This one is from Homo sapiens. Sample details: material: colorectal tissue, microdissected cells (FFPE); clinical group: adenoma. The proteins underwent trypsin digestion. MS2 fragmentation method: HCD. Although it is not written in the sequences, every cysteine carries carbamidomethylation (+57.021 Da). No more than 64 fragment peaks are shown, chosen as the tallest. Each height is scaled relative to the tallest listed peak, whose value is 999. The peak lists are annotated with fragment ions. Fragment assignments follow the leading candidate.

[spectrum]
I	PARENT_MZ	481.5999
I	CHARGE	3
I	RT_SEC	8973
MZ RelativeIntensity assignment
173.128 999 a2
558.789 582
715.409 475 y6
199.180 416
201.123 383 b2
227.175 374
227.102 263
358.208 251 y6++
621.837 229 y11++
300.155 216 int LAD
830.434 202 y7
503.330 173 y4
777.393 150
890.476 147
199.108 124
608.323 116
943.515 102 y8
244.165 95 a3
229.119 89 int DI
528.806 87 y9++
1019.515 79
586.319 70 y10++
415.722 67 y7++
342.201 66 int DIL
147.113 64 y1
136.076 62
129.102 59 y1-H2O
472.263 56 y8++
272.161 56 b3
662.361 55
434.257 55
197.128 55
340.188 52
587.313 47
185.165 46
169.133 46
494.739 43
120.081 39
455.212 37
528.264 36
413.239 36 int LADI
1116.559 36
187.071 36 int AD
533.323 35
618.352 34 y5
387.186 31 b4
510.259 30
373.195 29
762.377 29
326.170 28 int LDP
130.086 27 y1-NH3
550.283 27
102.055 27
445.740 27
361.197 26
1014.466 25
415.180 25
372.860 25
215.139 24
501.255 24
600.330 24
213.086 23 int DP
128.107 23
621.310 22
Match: SLADILDPDSRLK (prob. 99%)
Formula: C62H107N17O22; Monoisotopic mass: 1441.7777 Da; Precursor error: +0.1 ppm; Bonds covered: 9 of 12; Protein match: Protein Shroom3 (SHROOM3, Q8TF72); Location: 1681-1693; Neutral mass: 1441.778 Da; Order not fixed by the main ion series: S1-L2, S10-L12
Probably mixed in: LLVPEIDEVMRK (3+), giving 227.175 -> b2 | 434.257 -> y3 | 533.323 -> y4 | 662.361 -> y5 | 777.393 -> y6 | 890.476 -> y7 | 1019.515 -> y8